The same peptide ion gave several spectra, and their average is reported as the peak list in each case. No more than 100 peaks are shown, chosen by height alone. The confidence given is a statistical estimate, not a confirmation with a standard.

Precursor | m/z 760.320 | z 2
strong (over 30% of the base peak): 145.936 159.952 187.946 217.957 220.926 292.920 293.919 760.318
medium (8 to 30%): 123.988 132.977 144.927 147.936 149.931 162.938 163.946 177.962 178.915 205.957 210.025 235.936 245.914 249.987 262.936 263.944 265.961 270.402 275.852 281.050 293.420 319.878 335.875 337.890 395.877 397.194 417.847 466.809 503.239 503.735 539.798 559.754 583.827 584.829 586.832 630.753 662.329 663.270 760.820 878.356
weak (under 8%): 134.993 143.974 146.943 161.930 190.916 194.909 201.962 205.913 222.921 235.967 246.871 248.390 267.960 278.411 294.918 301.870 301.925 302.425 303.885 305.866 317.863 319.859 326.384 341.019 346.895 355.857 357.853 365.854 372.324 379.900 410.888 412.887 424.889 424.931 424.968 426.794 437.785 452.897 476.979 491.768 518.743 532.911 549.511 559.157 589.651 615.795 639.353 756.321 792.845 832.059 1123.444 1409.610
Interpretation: [iTRAQ4plex]-DHMNNTC[Carbamidomethyl]PAC[Carbamidomethyl]R
Match probability: 90%
Theoretical neutral mass: 1518.6248 Da
Share of listed intensity explained: 10%
Residues whose order the peaks leave open: M3-N4, P8-R11
What each peak is:
| m/z | ion |
|---|---|
| 397.19 | b2+ |
| 503.24 | y4+ |
| 630.75 | y10++ |
| 663.27 | y5+ |
| 756.32 | b5+ |
| 760.32 | precursor++ |
| 760.82 | precursor++ isotope |
| 878.36 | y7+ |
| 1123.44 | y9+ |

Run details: The specimen is from Plasmodium falciparum. Ion dissociation was performed by HCD.